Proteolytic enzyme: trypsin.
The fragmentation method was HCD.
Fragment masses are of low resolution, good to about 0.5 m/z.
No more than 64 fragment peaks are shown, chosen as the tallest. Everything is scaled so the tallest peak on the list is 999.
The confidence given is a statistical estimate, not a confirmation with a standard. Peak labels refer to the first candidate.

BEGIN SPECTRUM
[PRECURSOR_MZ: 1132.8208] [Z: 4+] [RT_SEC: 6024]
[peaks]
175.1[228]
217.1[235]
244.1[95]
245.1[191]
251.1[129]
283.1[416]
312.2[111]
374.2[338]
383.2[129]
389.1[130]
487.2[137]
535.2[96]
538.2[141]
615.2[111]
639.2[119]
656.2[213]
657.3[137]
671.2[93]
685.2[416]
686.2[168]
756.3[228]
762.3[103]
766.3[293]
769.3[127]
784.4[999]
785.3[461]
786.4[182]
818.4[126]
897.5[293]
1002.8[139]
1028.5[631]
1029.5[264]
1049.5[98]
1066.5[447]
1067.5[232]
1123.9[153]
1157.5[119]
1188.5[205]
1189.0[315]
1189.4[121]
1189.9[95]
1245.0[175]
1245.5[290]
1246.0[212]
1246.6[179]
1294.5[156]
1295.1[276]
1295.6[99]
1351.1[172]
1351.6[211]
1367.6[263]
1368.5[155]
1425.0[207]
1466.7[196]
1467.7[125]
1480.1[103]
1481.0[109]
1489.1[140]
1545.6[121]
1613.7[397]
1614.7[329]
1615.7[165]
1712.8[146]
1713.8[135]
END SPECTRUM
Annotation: 175.1 [y1]; 312.2 [y2]; 383.2 [y3]; 818.4 [y6]; 1028.5 [y8]; 1367.6 [y11]; 1466.7 [y12]; 1613.7 [y13]; 1712.8 [y14]; 1123.9 [y18++]; 1189.0 [y19++]; 1245.5 [y20++]; 1295.1 [y21++]; 1351.6 [y22++]; 1425.0 [y23++]; 1489.1 [y24++]; 1545.6 [y25++]; 251.1 [b2]; 538.2 [b5]; 685.2 [b6]; 784.4 [b7]; 1066.5 [b10]; 766.3 [b7-H2O]; 1049.5 [b10-NH3]; 756.3 [a7]; 686.2 [b6 M+1]; 785.3 [b7 M+1]; 1029.5 [y8 M+1]; 1067.5 [b10 M+1]; 1368.5 [y11 M+1]; 1467.7 [y12 M+1]; 1614.7 [y13 M+1]; 1713.8 [y14 M+1]
Ranked matches:
  LHTDAFVPGQPFELQFLVLENEYQVFVNN[Ammonia-loss]KPIC[Carbamidomethyl]QFAHR (confidence 35%)
  LHTDAFVPGQPFELQFLVLENEYQVFVN[Ammonia-loss]NKPIC[Carbamidomethyl]QFAHR (confidence 35%)
The peaks do not settle the modification site.
Neutral mass: 4527.254 Da